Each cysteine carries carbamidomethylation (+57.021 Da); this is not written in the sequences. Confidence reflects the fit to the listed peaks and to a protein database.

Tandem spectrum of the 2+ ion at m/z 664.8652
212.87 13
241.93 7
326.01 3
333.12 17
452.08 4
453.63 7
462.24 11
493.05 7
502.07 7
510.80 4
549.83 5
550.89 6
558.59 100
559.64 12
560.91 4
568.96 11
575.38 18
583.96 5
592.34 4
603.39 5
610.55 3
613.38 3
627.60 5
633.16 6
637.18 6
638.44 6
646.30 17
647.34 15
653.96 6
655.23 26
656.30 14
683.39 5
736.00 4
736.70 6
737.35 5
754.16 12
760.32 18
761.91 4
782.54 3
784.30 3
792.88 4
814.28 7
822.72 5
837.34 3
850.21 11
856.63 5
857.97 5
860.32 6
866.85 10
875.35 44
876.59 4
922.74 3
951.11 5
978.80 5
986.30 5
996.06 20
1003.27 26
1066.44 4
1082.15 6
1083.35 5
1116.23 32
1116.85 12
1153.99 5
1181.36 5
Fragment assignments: 333.12 (y(3) +SAR), 462.24 (y(4) +E), 575.38 (y(5) +L), 646.30 (y(6) +A), 760.32 (y(7) +N), 875.35 (y(8) +D), 1003.27 (y(9) +Q), 1116.23 (y(10) +I), 558.59 (y(10)++), 212.87 (b(2) +LV), 683.39 (b(6)), 754.16 (b(7) +A), 986.30 (y(9)-NH3), 737.35 (b(7)-NH3), 850.21 (b(8)-NH3), 1066.44 (b(10)-NH3)
Assignment: LVIQDNALESAR (confidence 99%)
Chemical formula: C56H97N17O20 | Share of listed intensity explained: 52% | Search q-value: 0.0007 | Protein's organism: Trichococcus patagoniensis | Precursor neutral mass: 1327.716 Da | Stretches of unproven order: L1-V2, S10-R12

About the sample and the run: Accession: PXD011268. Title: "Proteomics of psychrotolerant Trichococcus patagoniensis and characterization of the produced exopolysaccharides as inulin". The material is from Trichococcus patagoniensis. Conditions of this sample: strain: DSM 18806T; material: cells; treatment: growth at 0 °C; extract: French press lysate, in-gel tryptic digest; fraction: gel slice d. Digestion: trypsin. MS2 spectra: CID, acquired on LTQ Orbitrap. Fragment masses are of low resolution, good to about 0.5 m/z.